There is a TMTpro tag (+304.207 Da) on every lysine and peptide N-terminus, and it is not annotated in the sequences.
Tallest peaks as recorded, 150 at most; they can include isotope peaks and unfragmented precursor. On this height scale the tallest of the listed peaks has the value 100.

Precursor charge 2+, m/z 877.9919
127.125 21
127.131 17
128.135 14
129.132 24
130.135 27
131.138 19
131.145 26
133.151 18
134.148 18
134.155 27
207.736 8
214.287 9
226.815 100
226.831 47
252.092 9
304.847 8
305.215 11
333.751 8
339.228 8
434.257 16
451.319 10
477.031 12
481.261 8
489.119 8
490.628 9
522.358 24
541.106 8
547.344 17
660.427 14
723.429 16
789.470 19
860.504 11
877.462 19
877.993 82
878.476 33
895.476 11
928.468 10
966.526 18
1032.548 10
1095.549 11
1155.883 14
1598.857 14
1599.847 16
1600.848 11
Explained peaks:
precursor^2	877.993
reporter	134.155
reporter	130.135
reporter	131.145
y2	522.358
reporter	129.132
reporter	127.125
reporter	131.138
b4	789.470
reporter	133.151
y7	966.526
reporter	134.148
reporter	127.131
b2	547.344
b1	434.257
y4	723.429
reporter	128.135
b3	660.427
y6	895.476
b5	860.504
y8	1095.549
whole tag	305.215
y1	451.319
b7	1032.548
Matches: {"ELIEAGN[Deamidated]SNAK": 0.98}
Mods: deamidation on N7; Chemical formula: C63[13C]14H129N15[15N]4O26; Monoisotopic mass: 1753.9707 Da; Precursor error: -0.8 ppm; Intensity explained: 57%; Neutral mass: 1753.969 Da; Residues whose order the peaks leave open: G6-N7, S8-N9

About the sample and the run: Proteins were cut into peptides with trypsin. Instrument = Orbitrap Fusion Lumos.